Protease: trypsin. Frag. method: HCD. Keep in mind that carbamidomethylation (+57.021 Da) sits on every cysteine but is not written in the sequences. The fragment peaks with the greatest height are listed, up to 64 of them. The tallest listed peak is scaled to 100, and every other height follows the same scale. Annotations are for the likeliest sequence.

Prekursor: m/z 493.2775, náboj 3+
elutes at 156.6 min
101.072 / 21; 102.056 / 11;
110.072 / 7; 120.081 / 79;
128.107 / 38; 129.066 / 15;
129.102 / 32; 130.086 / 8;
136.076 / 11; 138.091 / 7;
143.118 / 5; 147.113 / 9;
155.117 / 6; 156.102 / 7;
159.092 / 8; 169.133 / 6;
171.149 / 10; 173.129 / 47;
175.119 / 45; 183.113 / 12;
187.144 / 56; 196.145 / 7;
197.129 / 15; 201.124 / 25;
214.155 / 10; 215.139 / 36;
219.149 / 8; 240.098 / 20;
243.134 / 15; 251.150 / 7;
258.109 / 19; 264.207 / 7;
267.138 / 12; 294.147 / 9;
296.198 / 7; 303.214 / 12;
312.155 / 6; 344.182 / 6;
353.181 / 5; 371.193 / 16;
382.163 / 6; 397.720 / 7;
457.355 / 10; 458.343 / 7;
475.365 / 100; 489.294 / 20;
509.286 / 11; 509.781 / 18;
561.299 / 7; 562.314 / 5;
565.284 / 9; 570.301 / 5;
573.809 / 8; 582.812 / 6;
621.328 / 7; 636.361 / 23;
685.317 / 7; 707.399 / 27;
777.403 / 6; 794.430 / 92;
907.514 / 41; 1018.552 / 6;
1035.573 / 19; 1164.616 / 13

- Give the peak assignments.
  y1 175.119
y2 303.214
y3 489.294
y4 636.361
y5 707.399
y6 794.430
y6²⁺ 397.720
y7 907.514
y8 1035.573
y9 1164.616
y9²⁺ 582.812
b2 201.124
y6-NH3 777.403
y8-NH3 1018.552
y8-H2O²⁺ 509.286
y8-NH3²⁺ 509.781
y9-H2O²⁺ 573.809
b2-H2O 183.113
b3-H2O 296.198
a2 173.129
internal-TL-CO 187.144
internal-TL-H2O 197.129
internal-TL 215.139
internal-EQ-H2O 240.098
internal-LE 243.134
internal-EQ 258.109
internal-TLE 344.182
internal-LEQ-H2O 353.181
internal-LEQ 371.193
Q immonium 101.072
E immonium 102.056
F immonium 120.081
W immonium 159.092

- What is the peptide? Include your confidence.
  VTLEQISAFWKR, 99%